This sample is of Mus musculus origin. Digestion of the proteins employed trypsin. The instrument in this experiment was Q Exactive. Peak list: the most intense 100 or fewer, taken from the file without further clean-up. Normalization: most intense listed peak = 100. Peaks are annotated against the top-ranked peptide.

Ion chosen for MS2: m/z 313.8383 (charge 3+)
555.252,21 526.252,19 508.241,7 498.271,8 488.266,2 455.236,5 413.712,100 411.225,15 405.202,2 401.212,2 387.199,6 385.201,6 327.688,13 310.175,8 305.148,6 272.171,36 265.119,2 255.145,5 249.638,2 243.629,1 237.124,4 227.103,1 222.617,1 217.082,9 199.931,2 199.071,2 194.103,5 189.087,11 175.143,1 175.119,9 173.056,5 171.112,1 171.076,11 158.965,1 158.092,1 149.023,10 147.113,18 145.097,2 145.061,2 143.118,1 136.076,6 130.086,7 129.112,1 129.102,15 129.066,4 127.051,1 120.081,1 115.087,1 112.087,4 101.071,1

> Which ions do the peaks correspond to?
y1 at 175.119 | y2 at 272.171 | y3 at 401.212 | y4 at 498.271 | y4^2 at 249.638 | y5^2 at 327.688 | y6^2 at 385.201 | y7^2 at 413.712 | b2 at 171.112 | y1-NH3 at 158.092 | y2-NH3 at 255.145 | y7-NH3^2 at 405.202 | a2 at 143.118 | internal GD-CO at 145.061 | internal GD at 173.056 | internal PE at 227.103 | immonium R-NH3 at 112.087 | immonium R at 129.112

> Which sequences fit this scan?
LGDRPEPR (high)

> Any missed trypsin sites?
Zero.